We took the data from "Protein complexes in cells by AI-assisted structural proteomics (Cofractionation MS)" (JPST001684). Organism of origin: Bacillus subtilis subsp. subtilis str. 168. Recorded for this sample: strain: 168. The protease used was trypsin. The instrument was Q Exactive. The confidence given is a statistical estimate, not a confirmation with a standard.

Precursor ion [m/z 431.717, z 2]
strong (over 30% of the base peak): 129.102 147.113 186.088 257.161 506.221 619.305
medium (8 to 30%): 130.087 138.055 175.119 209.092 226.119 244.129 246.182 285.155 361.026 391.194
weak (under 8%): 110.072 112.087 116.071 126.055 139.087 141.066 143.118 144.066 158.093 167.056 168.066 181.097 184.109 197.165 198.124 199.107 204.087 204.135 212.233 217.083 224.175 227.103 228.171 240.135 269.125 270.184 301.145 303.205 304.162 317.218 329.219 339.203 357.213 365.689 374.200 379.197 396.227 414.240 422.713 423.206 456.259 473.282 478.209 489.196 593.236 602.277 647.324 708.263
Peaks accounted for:
m/z 175.119: y1 +R
m/z 304.162: y2 +E
m/z 391.194: y3 +S
m/z 506.221: y4 +D
m/z 619.305: y5 +L
m/z 374.200: y6++ +K
m/z 244.129: b2 +DK
m/z 357.213: b3 +L
m/z 158.093: y1-NH3
m/z 489.196: y4-NH3
m/z 602.277: y5-NH3
m/z 365.689: y6-NH3++
m/z 226.119: b2-H2O
m/z 227.103: b2-NH3
m/z 339.203: b3-H2O
m/z 329.219: a3
m/z 422.713: parent-H2O++
m/z 423.206: parent-NH3++
m/z 112.087: R-NH3 immonium
Assignment: DKLDSER [0.99]
Monoisotopic mass: 861.4192 Da
Bonds covered: 6 of 6
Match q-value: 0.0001
Neutral mass: 861.419 Da